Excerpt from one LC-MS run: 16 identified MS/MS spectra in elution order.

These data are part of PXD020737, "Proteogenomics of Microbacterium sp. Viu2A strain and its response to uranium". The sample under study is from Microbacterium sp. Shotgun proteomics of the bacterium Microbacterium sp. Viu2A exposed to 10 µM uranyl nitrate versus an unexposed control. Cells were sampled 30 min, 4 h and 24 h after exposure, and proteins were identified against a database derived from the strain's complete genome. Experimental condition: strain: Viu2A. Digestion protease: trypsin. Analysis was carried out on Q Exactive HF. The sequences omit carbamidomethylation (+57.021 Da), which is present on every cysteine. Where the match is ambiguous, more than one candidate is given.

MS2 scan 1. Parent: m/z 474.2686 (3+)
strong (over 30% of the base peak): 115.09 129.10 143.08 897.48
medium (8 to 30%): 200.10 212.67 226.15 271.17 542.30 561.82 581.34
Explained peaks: 897.48 [y(9)+] | 561.82 [y(11)++] | 143.08 [b(2)+] | 200.10 [b(3)+] | 581.34 [b(7)+] | 129.10 [y(1)-H2O+] | 115.09 [a(2)+] | 226.15 [int PK]
Top hit: AAGVPKGSATPHTVK (prob. 90%)
Monoisotopic mass: 1419.7834 Da
Explained intensity: 87%

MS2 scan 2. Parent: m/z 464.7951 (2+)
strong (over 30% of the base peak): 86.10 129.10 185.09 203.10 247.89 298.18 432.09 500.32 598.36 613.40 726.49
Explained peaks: 500.32 [y(5)+] | 613.40 [y(6)+] | 726.49 [y(7)+] | 203.10 [b(2)+] | 129.10 [y(1)-H2O+] | 185.09 [b(2)-H2O+] | 298.18 [b(3)-H2O+] | 86.10 [immonium L/I]
Top hit: TTIIGAKPK (prob. 90%)
Monoisotopic mass: 927.5753 Da
Explained intensity: 79%

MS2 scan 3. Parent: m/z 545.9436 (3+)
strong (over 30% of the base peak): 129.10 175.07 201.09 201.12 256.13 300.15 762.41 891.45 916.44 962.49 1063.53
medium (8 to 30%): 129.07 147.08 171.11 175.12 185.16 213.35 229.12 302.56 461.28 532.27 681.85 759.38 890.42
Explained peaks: 461.28 [y(4)+] | 762.41 [y(7)+] | 891.45 [y(8)+] | 962.49 [y(9)+] | 1063.53 [y(10)+] | 532.27 [y(10)++] | 681.85 [y(13)++] | 175.07 [b(2)+] | 129.10 [y(1)-H2O+] | 256.13 [b(3)-H2O+] | 147.08 [a(2)+] | 171.11 [int AV] | 201.09 [int EA] | 201.12 [int VT] | 229.12 [int VE] | 300.15 [int VEA]
Top hit: SSVEAVTAEDSVSARK (prob. 90%)
Monoisotopic mass: 1634.8111 Da
Explained intensity: 78%

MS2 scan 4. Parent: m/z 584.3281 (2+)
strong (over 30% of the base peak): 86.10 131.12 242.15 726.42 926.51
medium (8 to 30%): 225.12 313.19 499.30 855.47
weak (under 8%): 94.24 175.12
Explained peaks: 175.12 [y(1)+] | 855.47 [y(9)+] | 926.51 [y(10)+] | 242.15 [b(3)+] | 313.19 [b(4)+] | 86.10 [immonium L/I]
Top hit: GIAAAAAADPIAR (prob. 90%)
Monoisotopic mass: 1166.6408 Da
Explained intensity: 68%

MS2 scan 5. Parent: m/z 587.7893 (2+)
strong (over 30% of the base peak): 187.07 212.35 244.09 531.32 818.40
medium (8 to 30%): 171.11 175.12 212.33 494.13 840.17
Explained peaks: 175.12 [y(1)+] | 531.32 [y(5)+] | 818.40 [y(8)+] | 187.07 [b(2)+] | 244.09 [b(3)+] | 171.11 [int GL]
Top hit: DAGLDGDATIAR (prob. 90%)
Monoisotopic mass: 1173.5626 Da
Explained intensity: 70%

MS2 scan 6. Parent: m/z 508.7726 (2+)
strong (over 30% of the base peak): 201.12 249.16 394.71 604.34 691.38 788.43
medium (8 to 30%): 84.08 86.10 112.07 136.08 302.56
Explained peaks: 604.34 [y(6)+] | 691.38 [y(7)+] | 788.43 [y(8)+] | 394.71 [y(8)++] | 201.12 [a(2)+] | 86.10 [immonium L/I]
Top hit: DLPSASTGLR (prob. 90%)
Monoisotopic mass: 1015.5298 Da
Explained intensity: 71%

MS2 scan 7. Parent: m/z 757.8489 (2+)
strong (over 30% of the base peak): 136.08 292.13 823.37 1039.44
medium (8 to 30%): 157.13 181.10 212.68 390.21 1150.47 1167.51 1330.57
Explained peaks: 390.21 [y(3)+] | 823.37 [y(7)+] | 1039.44 [y(9)+] | 1167.51 [y(10)+] | 1330.57 [y(11)+] | 1150.47 [y(10)-NH3+] | 157.13 [a(2)+] | 292.13 [int YQ] | 136.08 [immonium Y]
Top hit: ALYQSEFNGDQSR (prob. 90%)
Monoisotopic mass: 1513.6797 Da
Explained intensity: 92%

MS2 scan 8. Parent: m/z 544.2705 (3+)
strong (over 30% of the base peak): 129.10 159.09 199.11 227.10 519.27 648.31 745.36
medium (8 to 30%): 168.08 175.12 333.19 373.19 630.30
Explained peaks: 175.12 [y(1)+] | 333.19 [y(3)+] | 519.27 [y(4)+] | 648.31 [y(5)+] | 745.36 [y(6)+] | 373.19 [y(6)++] | 630.30 [y(5)-H2O+] | 168.08 [b(2)-H2O+] | 199.11 [int TP] | 227.10 [int PE] | 159.09 [immonium W]
Top hit: QGWKVEGTPEWASR (prob. 90%)
Monoisotopic mass: 1629.7900 Da
Explained intensity: 93%

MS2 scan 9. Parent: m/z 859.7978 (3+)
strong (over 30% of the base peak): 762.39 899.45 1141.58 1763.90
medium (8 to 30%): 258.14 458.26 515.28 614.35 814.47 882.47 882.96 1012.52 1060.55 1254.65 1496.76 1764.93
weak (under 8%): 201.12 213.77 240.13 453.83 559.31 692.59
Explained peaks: 762.39 [y(6)+] | 899.45 [y(7)+] | 1012.52 [y(8)+] | 1141.58 [y(9)+] | 1254.65 [y(10)+] | 1496.76 [y(12)+] | 1763.90 [y(15)+] | 882.47 [y(15)++] | 1060.55 [y(19)++] | 201.12 [b(2)+] | 458.26 [b(4)+] | 559.31 [b(5)+] | 814.47 [b(8)+] | 240.13 [int KE-H2O] | 258.14 [int KE]
Top hit: TVKETGVVPAVNQIELHPAYQQR (prob. 90%)
Monoisotopic mass: 2576.3711 Da
Explained intensity: 82%

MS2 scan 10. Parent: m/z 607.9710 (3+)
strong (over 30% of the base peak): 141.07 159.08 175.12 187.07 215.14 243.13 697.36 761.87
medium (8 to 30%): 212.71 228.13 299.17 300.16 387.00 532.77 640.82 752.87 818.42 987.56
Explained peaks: 175.12 [y(1)+] | 532.77 [y(8)++] | 640.82 [y(10)++] | 697.36 [y(11)++] | 761.87 [y(12)++] | 818.42 [y(13)++] | 187.07 [b(2)+] | 300.16 [b(3)+] | 752.87 [y(12)-H2O++] | 159.08 [a(2)+] | 215.14 [int IT] | 243.13 [int EL]
Top hit: GELEITDVNREYLDR (prob. 90%)
Monoisotopic mass: 1820.8905 Da
Explained intensity: 78%

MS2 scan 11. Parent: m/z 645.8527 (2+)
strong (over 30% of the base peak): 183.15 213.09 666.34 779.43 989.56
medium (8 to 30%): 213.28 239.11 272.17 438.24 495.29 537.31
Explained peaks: 438.24 [y(4)+] | 537.31 [y(5)+] | 666.34 [y(6)+] | 779.43 [y(7)+] | 989.56 [y(9)+] | 495.29 [y(9)++] | 213.09 [b(2)-H2O+]
Top hit: ETAPILEVYGAK (prob. 90%)
Monoisotopic mass: 1289.6867 Da
Explained intensity: 72%

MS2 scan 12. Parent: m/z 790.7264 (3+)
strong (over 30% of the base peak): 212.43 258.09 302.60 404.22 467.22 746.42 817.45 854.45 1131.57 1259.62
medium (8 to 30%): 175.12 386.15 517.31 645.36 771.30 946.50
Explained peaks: 175.12 [y(1)+] | 404.22 [y(4)+] | 517.31 [y(5)+] | 645.36 [y(6)+] | 746.42 [y(7)+] | 817.45 [y(8)+] | 946.50 [y(9)+] | 1131.57 [y(11)+] | 1259.62 [y(12)+] | 854.45 [b(8)+] | 467.22 [b(5)-NH3+] | 258.09 [int PC] | 386.15 [int PCQ]
Top hit: QGQLGLWAPCQGQEATQIGTAR (prob. 90%)
Monoisotopic mass: 2369.1546 Da
Explained intensity: 85%

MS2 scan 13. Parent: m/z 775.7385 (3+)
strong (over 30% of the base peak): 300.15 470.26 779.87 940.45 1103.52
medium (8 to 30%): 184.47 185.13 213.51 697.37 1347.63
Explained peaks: 697.37 [y(6)+] | 940.45 [y(9)+] | 1103.52 [y(10)+] | 1347.63 [y(12)+] | 779.87 [y(15)++] | 185.13 [b(2)+] | 300.15 [b(3)+] | 470.26 [b(5)+]
Top hit: LADLGILAGPGPFYGADSAQHVR (prob. 90%)
Monoisotopic mass: 2324.1913 Da
Explained intensity: 90%

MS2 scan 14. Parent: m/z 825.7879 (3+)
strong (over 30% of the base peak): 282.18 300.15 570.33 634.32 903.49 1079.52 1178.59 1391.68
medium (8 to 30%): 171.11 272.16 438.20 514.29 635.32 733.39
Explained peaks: 438.20 [y(4)+] | 634.32 [y(6)+] | 733.39 [y(7)+] | 903.49 [y(9)+] | 171.11 [b(2)+] | 272.16 [b(3)+] | 1079.52 [b(10)+] | 1178.59 [b(11)+] | 570.33 [y(6)-CH4SO+] | 282.18 [int PLA]
Top hit: VATVAWANHEVPLALGIVPVGM(ox)SK (prob. 90%)
Monoisotopic mass: 2474.3356 Da
Explained intensity: 82%

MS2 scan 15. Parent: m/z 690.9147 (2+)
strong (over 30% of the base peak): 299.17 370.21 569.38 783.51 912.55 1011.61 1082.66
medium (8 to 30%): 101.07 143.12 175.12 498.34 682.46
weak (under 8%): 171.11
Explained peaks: 175.12 [y(1)+] | 498.34 [y(4)+] | 569.38 [y(5)+] | 682.46 [y(6)+] | 783.51 [y(7)+] | 912.55 [y(8)+] | 1011.61 [y(9)+] | 1082.66 [y(10)+] | 171.11 [b(2)+] | 299.17 [b(3)+] | 370.21 [b(4)+] | 143.12 [a(2)+] | 101.07 [immonium Q]
Top hit: GLQAVETLAPLLR (prob. 99%)
Monoisotopic mass: 1379.8136 Da
Explained intensity: 100%

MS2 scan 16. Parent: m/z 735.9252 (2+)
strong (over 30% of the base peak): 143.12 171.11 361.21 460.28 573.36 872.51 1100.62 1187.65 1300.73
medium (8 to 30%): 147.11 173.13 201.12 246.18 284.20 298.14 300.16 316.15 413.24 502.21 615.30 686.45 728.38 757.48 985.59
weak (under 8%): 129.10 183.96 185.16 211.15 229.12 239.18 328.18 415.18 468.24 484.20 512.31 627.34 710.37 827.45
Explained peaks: 147.11 [y(1)+] | 246.18 [y(2)+] | 361.21 [y(3)+] | 460.28 [y(4)+] | 573.36 [y(5)+] | 757.48 [y(7)+] | 872.51 [y(8)+] | 985.59 [y(9)+] | 1100.62 [y(10)+] | 1187.65 [y(11)+] | 1300.73 [y(12)+] | 171.11 [b(2)+] | 284.20 [b(3)+] | 129.10 [y(1)-H2O+] | 468.24 [b(5)-H2O+] | 143.12 [a(2)+] | 173.13 [int IS-CO] | 201.12 [int IS] | 229.12 [int DI] | 298.14 [int ISD-H2O] | 300.16 [int IDA] | 316.15 [int ISD] | 328.18 [int LVD] | 413.24 [int IDAI] | 415.18 [int DIDA]
Top hit: AVISDIDAILVDVK (prob. 99%)
Monoisotopic mass: 1469.8341 Da
Explained intensity: 87%